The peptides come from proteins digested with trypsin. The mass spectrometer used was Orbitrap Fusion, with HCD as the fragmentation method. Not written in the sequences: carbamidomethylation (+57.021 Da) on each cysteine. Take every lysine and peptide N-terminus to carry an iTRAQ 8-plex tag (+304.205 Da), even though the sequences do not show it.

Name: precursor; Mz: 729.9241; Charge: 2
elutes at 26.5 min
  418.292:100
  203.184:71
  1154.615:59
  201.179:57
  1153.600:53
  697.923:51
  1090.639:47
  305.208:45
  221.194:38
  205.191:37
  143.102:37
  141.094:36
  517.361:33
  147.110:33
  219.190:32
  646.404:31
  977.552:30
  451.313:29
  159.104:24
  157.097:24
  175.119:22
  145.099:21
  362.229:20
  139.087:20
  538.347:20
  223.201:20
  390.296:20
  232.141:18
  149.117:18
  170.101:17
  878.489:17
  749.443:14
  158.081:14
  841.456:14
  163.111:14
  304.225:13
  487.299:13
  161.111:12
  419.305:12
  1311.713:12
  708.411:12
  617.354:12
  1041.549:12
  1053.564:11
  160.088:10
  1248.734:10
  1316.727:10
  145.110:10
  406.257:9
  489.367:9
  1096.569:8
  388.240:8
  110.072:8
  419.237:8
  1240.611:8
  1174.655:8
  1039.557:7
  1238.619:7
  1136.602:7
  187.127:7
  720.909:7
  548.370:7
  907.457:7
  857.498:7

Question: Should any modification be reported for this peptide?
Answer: Yes. Modification list: oxidation on M4.

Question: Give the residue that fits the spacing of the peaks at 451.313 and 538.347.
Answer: That is a gap of 87.034, so it matches serine (S) (residue mass 87.032).

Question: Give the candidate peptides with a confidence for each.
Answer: IVEM(ox)QSK - secure, 98%

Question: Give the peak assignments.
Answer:
  451.313 y1
  538.347 y2
  1041.549 y6
  418.292 b1
  517.361 b2
  646.404 b3
  749.443 y4-CH4SO
  977.552 y6-CH4SO
  857.498 b5-CH4SO
  390.296 a1
  489.367 a2
  697.923 prec-CH4SO++
  720.909 prec-H2O++

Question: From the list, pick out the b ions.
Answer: b1, b2 and b3.